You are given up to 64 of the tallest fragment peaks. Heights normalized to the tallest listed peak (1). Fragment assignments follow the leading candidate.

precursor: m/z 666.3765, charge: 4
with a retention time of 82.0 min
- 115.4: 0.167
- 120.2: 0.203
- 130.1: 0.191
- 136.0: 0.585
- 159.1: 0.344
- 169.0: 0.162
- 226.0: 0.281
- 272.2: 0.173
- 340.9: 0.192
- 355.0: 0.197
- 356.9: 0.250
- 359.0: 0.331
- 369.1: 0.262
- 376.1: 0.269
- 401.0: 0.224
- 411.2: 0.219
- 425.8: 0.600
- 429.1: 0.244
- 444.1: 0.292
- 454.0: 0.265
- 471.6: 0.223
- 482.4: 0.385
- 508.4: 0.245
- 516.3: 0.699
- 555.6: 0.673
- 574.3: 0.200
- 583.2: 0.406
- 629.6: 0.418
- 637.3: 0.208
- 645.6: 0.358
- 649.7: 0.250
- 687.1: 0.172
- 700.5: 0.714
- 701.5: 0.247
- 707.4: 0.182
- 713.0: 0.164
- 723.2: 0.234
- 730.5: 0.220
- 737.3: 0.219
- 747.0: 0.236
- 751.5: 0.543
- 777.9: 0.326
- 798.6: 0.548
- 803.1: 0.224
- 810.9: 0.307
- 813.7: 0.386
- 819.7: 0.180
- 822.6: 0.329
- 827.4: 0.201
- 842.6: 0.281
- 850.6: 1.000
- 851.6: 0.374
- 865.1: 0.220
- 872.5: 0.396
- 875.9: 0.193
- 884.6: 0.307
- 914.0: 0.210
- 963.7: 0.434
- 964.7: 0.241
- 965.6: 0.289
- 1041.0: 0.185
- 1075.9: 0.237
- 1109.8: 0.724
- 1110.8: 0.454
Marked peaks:
136.0  imm(Y)
340.9  b6²⁺
425.8  b8²⁺
482.4  b9²⁺
516.3  y4
555.6  y10²⁺
629.6  y5
700.5  y6
701.5  y6 isotope
751.5  b7
813.7  y7
850.6  b8 or y16²⁺
884.6  y8
963.7  b9
964.7  b9 isotope
1041.0  y20²⁺
1109.8  y10
1110.8  y10 isotope
Matches: {"RQGQIPAVIYGGNQAPQAIAIDLIR": 0.99}
Monoisotopic mass: 2661.4715 Da
Matched intensity: 43%
Bonds covered: 11 of 24
From protein: Large ribosomal subunit protein bL25 (rplY, A9W5L4)
Position in protein: 25-49
Neutral mass: 2661.477 Da

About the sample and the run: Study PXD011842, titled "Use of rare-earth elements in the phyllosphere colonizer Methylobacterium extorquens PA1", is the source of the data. Species of origin: Methylorubrum extorquens PA1. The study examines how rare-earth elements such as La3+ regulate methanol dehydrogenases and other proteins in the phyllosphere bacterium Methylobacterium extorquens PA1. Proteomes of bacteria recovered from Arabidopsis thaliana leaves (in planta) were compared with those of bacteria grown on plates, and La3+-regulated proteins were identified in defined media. Sample conditions: strain: PA1; material: bacterial cells. The digesting enzyme was trypsin. Recorded with HCD fragmentation (instrument: Orbitrap Fusion). The fragment scans are low resolution (about ±0.5 m/z).